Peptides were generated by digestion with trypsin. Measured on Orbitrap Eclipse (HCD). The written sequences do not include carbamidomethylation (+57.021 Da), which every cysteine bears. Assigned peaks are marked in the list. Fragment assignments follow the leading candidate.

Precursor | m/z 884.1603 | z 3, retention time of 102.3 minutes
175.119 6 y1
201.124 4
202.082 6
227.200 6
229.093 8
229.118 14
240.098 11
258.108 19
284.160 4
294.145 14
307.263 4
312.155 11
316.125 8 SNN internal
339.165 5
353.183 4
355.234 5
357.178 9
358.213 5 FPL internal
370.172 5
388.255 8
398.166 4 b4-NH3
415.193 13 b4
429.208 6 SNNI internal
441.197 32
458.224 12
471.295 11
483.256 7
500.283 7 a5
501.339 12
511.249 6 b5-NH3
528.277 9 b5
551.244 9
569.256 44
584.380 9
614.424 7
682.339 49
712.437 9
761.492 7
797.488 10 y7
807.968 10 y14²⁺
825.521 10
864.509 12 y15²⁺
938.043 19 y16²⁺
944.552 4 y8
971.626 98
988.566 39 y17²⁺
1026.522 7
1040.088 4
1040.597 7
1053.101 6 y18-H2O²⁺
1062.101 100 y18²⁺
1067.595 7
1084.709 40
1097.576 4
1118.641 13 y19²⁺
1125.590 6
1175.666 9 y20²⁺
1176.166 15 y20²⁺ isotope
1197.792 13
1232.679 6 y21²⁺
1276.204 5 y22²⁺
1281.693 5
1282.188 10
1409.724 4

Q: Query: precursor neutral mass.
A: 2649.459 Da, obtained as 3 × (m/z − 1.00728).

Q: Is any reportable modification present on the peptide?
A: None to report.

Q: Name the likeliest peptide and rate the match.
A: VSNNIFTFLTNSIRVFPLPTTIR
Confidence: very strong

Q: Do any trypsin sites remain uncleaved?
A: 1, namely after R14.

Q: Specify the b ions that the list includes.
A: b4 and b5.

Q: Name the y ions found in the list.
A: y1, y7, y8, y14, y15, y16, y17, y18, y19, y20, y21 and y22.